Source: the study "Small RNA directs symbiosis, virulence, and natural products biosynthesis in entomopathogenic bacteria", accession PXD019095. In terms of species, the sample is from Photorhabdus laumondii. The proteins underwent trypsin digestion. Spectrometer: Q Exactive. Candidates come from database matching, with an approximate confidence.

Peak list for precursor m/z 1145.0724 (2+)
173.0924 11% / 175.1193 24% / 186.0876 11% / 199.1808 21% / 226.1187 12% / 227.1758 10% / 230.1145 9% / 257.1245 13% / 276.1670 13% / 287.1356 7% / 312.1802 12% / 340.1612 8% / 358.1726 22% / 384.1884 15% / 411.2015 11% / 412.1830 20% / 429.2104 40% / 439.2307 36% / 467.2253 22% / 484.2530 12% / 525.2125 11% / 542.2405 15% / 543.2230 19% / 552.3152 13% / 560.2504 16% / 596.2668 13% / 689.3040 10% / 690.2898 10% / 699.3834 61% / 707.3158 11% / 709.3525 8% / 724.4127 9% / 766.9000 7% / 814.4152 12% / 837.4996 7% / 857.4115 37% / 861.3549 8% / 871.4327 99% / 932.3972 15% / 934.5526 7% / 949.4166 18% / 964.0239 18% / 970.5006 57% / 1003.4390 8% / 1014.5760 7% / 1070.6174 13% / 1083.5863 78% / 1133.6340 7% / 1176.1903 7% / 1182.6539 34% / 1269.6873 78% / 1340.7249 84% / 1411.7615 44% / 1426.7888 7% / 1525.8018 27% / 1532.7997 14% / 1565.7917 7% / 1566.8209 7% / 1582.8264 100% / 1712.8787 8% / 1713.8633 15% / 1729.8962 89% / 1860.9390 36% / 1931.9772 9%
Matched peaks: [(175.1193, "y1 +R"), (276.1670, "y2 +T"), (439.2307, "y3 +Y"), (552.3152, "y4 +I"), (699.3834, "y5 +F"), (814.4152, "y6 +D"), (871.4327, "y7 +G"), (970.5006, "y8 +V"), (1083.5863, "y9 +L"), (1182.6539, "y10 +V"), (1269.6873, "y11 +S"), (1340.7249, "y12 +A"), (1411.7615, "y13 +A"), (1525.8018, "y14 +N"), (1582.8264, "y15 +G"), (1729.8962, "y16 +F"), (1860.9390, "y17 +M"), (1931.9772, "y18 +A"), (173.0924, "b2 +AT"), (358.1726, "b4 +AN"), (429.2104, "b5 +A"), (560.2504, "b6 +M"), (707.3158, "b7 +F"), (949.4166, "b10 +GNA"), (1565.7917, "y15-NH3"), (1712.8787, "y16-NH3"), (226.1187, "b3-H2O"), (340.1612, "b4-H2O"), (411.2015, "b5-H2O"), (412.1830, "b5-NH3"), (542.2405, "b6-H2O"), (543.2230, "b6-NH3"), (689.3040, "b7-H2O"), (690.2898, "b7-NH3"), (861.3549, "b9-NH3"), (932.3972, "b10-NH3"), (1003.4390, "b11-NH3"), (186.0876, "internal AN"), (230.1145, "internal AAS"), (257.1245, "internal ANA"), (287.1356, "internal TAN"), (1566.8209, "y15-NH3 isotope"), (1713.8633, "y16-NH3 isotope")]
Possible sequences:
1) ATANAMFGNAASVLVGDFIYTR | very strong
Modified residues: none | Chemical formula: C102H157N27O31S | Calculated monoisotopic mass: 2288.1260 Da | Error: +1.9 ppm | Matched intensity: 82% | Bonds covered: 19 of 21 | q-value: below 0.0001 | Protein: Octaprenyl diphosphate synthase (ispB, A0A6L9JTE2) | Protein positions: 97-118 | Organism: Photorhabdus laumondii | Order taken from the database: A1-T2, A3-N4